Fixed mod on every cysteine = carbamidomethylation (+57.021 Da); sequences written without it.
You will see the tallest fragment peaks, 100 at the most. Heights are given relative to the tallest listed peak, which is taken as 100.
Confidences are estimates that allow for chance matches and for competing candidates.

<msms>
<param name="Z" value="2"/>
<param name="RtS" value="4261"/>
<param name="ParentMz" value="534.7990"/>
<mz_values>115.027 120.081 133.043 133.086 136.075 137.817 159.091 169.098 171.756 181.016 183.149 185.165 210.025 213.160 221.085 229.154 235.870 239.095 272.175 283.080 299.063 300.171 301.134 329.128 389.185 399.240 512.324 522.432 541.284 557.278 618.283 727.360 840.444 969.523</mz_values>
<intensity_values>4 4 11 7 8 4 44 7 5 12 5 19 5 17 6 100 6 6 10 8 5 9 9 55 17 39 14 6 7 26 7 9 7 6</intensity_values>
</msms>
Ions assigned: 229.154: y2 +PL | 389.185: y3 +C | 557.278: y5 +PA | 969.523: y8 +LWI | 213.160: b2 +VL | 399.240: b3 +W | 512.324: b4 +I | 840.444: b7 +PAC | 185.165: a2 | 169.098: int. PA | 272.175: int. LW-CO | 300.171: int. LW | 329.128: int. PAC | 133.043: imm C(cam) | 159.091: imm W
Rank 1: VLWIPACPL (confidence 0.99)
Calculated mass: 1067.5838 Da
Precursor mass error: -0.3 ppm
Matched intensity: 76%
Bond coverage: 6 of 8
From protein: Disks large homolog 5 (DLG5, Q8TDM6)
Location: 1911-1919
Organism: Homo sapiens
Neutral mass: 1067.583 Da
Order not shown by the fragments: P5-A6, P8-L9

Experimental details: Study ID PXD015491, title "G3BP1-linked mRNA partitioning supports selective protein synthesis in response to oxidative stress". The material is from Homo sapiens. Experimental condition: strain: PC-3; material: cells; extract: streptavidin pull-down of APEX-biotinylated proteins; silac mix: light empty-vector APEX control and heavy APEX-G3BP1. Proteins were digested with trypsin. Spectra were recorded on Orbitrap Fusion Lumos using HCD fragmentation.